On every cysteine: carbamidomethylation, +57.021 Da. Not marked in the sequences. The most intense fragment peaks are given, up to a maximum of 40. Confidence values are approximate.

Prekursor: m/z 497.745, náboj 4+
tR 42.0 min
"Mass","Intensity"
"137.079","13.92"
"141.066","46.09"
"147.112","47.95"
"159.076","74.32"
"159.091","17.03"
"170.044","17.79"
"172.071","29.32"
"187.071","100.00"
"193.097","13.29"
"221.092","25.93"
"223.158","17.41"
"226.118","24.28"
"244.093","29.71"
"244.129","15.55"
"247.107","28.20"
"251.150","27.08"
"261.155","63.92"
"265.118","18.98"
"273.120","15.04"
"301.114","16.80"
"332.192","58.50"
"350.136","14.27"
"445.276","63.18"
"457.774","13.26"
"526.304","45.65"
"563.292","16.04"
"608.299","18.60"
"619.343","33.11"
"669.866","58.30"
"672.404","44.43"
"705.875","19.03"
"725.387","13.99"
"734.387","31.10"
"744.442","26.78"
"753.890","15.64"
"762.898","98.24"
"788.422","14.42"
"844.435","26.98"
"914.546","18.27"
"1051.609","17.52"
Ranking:
* GGGEYGETWHK[GG]GGILANK - 0.99
PTMs: a diglycine remnant of ubiquitin on K11
Calculated monoisotopic mass: 1986.9548 Da
Share of listed intensity explained: 79%
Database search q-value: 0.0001
Taxon: Mus musculus
Precursor neutral mass: 1986.951 Da
Peaks accounted for: 147.112 y1+ | 261.155 y2+ | 332.192 y3+ | 445.276 y4+ | 672.404 y7+ | 914.546 y8+ | 457.774 y8++ | 1051.609 y9+ | 526.304 y9++ | 619.343 y10++ | 669.866 y11++ | 734.387 y12++ | 762.898 y13++ | 844.435 y14++ | 563.292 y14+++ | 172.071 b3+ | 301.114 b4+ | 244.129 y2-NH3+ | 725.387 y12-H2O++ | 753.890 y13-H2O++ | 273.120 a4+ | 159.076 int. GE-CO | 187.071 int. GE | 193.097 int. YG-CO | 221.092 int. YG | 244.093 int. GGE | 350.136 int. GEY | 159.091 imm. W

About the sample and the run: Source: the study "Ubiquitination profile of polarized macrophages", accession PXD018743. The biological source of the sample is Mus musculus. Sample details: material: macrophages; treatment: vehicle (PBS); extract: K-ε-GG ubiquitin remnant peptide enrichment. Digestion enzyme: trypsin. Measured on Q Exactive (HCD).